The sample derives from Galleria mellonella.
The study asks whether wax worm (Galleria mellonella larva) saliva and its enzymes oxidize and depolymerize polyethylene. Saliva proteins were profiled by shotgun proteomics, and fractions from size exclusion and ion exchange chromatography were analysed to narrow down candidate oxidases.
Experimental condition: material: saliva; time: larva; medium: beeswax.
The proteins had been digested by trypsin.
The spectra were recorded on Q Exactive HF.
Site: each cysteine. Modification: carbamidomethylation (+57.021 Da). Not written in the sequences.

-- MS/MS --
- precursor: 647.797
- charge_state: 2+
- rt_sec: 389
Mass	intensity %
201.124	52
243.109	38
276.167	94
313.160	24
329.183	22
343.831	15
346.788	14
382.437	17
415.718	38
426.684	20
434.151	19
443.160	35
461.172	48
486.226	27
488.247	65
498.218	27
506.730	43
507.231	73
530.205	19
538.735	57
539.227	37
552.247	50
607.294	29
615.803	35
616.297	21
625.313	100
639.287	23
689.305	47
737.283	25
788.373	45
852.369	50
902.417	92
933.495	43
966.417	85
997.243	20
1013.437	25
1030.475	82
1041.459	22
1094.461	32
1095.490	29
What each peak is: 201.124 b2, 276.167 y2, 329.183 b3, 426.684 y6^2, 488.247 y4-64, 538.735 y8-18^2, 539.227 y8-17^2, 552.247 y4, 639.287 p-17^2, 689.305 y5, 788.373 y6-64, 852.369 y6, 902.417 y7-64, 966.417 y7, 1030.475 y8-64, 1094.461 y8
Peptide call: SIQNYHM[Oxidation]ETR
Assignment confidence: 99%
Mods: oxidation on M7
Calculated mass: 1293.5772 Da
Bonds covered: 6 of 9
Neutral mass: 1293.579 Da